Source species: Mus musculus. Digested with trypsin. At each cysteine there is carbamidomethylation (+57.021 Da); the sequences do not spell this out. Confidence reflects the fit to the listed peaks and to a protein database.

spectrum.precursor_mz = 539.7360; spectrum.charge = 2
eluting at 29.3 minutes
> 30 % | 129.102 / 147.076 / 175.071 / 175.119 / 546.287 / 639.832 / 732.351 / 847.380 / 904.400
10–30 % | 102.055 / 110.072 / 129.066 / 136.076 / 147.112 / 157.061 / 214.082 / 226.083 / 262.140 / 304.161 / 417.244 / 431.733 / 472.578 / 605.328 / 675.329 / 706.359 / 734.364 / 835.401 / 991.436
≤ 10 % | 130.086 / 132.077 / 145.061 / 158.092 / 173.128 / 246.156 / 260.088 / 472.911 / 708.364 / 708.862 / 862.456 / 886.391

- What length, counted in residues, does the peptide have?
  Residue count: 10.

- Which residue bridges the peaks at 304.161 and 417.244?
  The interval measures 113.083 and matches leucine or isoleucine (L/I), residue mass 113.084.

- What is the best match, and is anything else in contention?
    SSGDGEELER (99%)

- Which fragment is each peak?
  - immonium E, 102.055
- internal SG, 145.061
- a2+, 147.076
- b2-H2O+, 157.061
- y1-NH3+, 158.092
- b2+, 175.071
- y1+, 175.119
- b3-H2O+, 214.082
- internal SGD, 260.088
- y2+, 304.161
- y3+, 417.244
- y4+, 546.287
- y5+, 675.329
- y6+, 732.351
- y7+, 847.380
- y8-H2O+, 886.391
- y8+, 904.400
- y9+, 991.436

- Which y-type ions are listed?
  y1, y2, y3, y4, y5, y6, y7, y8 and y9.

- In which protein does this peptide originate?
  UDP-sugar transporter protein SLC35A5 (Slc35a5, Q921R7), residues 414 to 423.

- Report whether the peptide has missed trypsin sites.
  Count: 0.